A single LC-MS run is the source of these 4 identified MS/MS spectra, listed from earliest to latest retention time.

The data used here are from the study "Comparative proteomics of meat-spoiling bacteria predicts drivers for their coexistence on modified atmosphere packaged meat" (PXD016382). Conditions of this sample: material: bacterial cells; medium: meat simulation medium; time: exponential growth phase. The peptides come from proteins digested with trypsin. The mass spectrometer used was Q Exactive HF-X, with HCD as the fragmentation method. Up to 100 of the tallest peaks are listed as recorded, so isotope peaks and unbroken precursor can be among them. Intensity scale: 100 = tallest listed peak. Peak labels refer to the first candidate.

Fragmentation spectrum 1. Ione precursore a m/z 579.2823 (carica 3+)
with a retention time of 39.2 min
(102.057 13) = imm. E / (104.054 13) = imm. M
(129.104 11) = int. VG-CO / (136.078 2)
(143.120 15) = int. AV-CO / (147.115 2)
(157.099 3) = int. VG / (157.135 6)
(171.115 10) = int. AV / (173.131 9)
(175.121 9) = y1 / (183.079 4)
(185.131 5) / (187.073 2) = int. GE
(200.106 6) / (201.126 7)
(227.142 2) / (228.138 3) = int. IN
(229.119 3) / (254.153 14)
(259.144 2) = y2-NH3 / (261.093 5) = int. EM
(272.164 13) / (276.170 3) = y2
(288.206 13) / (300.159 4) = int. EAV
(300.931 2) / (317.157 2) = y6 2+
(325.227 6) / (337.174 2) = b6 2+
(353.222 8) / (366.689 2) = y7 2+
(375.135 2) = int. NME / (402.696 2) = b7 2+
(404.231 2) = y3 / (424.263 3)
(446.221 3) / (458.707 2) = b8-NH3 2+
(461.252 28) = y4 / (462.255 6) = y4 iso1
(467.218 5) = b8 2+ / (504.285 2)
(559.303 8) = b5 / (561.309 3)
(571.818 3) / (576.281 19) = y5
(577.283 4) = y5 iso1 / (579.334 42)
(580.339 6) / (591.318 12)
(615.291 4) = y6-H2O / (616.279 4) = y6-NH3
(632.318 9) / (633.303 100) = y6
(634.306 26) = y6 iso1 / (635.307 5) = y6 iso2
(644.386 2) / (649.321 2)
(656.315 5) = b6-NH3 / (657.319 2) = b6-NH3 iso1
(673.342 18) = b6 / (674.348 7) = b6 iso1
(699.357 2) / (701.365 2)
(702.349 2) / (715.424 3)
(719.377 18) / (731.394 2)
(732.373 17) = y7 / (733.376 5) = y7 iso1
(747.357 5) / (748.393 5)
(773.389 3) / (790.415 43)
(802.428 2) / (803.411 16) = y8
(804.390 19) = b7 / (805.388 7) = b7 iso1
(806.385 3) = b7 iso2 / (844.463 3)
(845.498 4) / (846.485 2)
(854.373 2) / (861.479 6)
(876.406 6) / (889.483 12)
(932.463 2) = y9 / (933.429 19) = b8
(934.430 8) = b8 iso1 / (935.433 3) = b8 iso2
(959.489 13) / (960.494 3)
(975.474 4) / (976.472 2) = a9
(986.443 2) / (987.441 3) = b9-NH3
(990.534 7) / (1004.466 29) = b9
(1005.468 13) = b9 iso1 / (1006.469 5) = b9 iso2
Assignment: KGEMINMEAVGN[Deamidated]GQTR
Probability: 0.98
Error: +12.8 ppm | Organism: Leuconostoc gelidum | Residues whose order the peaks leave open: K1-I5

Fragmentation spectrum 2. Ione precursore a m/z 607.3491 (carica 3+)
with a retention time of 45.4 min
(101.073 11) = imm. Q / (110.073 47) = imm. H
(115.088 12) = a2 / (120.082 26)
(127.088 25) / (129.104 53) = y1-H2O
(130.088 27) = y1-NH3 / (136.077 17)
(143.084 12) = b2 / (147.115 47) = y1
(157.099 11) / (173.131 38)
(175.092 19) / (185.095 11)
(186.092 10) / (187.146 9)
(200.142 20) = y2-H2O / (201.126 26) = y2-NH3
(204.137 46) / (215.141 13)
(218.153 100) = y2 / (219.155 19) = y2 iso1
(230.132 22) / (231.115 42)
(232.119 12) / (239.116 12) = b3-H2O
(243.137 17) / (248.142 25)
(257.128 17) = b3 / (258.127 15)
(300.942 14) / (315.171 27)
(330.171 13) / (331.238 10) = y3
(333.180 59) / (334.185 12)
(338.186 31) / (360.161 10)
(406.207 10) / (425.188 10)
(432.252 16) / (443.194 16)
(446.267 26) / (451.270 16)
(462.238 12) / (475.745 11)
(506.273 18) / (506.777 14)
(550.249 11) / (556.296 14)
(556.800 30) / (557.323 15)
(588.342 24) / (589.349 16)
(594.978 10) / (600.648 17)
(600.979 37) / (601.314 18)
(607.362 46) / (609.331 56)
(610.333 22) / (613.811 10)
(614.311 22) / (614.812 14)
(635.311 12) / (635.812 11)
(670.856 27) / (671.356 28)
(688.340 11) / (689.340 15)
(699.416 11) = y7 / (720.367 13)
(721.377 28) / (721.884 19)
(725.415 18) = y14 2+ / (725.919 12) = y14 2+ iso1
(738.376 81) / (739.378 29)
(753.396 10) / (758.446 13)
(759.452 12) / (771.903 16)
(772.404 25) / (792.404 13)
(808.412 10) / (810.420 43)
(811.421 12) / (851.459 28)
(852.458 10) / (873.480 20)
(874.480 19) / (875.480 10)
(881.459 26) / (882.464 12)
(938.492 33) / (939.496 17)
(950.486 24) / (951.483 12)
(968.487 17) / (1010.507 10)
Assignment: AANLLTTHQGIAAPELAK selected as M+1
Probability: 0.99
Residues whose order the peaks leave open: L5-I11, A12-E15

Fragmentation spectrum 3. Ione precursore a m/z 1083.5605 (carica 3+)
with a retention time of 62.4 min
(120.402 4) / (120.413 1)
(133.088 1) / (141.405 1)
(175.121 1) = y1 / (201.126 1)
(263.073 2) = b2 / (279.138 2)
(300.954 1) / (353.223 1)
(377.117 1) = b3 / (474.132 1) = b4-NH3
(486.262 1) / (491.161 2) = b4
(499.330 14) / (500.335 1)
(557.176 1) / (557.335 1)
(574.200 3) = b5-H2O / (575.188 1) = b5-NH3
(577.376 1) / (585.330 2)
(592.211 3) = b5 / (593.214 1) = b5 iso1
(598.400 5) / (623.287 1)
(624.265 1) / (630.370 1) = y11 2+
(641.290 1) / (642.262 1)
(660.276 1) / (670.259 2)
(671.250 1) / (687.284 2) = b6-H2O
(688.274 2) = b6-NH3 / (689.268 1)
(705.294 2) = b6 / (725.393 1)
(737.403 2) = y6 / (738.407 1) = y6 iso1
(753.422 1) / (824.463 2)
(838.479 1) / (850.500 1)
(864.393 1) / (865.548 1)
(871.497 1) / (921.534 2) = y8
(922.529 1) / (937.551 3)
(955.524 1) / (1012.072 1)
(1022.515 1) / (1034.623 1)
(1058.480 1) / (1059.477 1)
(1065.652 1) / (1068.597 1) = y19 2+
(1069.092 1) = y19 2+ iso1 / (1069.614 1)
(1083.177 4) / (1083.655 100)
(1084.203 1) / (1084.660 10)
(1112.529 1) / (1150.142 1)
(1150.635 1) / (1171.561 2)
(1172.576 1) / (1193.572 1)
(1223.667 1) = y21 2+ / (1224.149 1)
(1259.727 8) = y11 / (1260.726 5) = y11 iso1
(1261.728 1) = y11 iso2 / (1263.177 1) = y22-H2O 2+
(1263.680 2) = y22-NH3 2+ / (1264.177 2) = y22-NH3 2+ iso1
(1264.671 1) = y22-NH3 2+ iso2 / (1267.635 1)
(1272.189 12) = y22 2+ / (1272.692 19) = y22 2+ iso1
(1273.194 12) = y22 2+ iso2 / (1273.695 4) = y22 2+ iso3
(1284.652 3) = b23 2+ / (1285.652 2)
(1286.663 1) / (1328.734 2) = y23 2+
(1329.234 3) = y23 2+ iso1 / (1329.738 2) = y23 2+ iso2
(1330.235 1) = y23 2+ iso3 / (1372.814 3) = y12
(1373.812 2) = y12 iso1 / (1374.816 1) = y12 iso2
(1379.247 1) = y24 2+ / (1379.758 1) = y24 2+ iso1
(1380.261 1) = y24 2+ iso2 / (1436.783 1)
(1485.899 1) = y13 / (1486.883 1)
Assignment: M[Oxidation]DNNTLPFYNLNDGHILPQIALGTYQIR selected as M+1
Probability: 0.99
Organism: Leuconostoc gelidum | Residues whose order the peaks leave open: M1-D2, F8-Y9, N10-H15, P18-I20, A21-L22, T24-I27

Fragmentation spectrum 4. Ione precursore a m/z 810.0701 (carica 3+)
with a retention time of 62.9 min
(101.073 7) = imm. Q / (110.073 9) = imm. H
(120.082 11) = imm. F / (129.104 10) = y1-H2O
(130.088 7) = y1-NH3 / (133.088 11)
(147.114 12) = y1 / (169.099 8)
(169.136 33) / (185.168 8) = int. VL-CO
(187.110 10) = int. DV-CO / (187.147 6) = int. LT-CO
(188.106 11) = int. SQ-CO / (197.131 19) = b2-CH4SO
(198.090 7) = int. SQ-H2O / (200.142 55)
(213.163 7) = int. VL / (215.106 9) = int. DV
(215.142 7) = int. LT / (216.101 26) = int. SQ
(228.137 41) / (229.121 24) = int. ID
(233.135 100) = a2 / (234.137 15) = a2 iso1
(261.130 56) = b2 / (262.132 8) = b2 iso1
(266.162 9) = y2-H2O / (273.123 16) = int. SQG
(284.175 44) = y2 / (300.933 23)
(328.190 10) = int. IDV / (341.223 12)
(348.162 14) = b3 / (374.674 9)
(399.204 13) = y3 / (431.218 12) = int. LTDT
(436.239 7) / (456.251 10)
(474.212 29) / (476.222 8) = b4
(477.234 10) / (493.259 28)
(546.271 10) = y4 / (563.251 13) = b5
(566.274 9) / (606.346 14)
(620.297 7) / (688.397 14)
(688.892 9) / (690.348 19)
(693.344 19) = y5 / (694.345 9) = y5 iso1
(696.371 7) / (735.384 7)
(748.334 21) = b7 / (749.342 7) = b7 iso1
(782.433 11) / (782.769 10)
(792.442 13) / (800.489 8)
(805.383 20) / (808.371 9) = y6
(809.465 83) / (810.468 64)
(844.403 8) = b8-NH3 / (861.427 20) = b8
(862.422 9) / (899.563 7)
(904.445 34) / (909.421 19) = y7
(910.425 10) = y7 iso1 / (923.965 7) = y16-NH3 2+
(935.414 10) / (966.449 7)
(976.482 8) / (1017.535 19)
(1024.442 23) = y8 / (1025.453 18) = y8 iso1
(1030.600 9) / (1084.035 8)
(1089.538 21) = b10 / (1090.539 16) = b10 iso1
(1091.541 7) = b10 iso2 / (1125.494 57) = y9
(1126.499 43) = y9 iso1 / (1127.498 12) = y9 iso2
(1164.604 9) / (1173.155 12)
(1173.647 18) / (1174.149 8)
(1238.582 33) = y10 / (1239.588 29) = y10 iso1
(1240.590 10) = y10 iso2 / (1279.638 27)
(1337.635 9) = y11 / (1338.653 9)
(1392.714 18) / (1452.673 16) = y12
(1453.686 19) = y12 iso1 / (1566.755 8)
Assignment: M[Oxidation]LSQSQGLIDVLTDTDFFDHK selected as M+2
Probability: 0.99
Residues whose order the peaks leave open: M1-L2, Q6-G7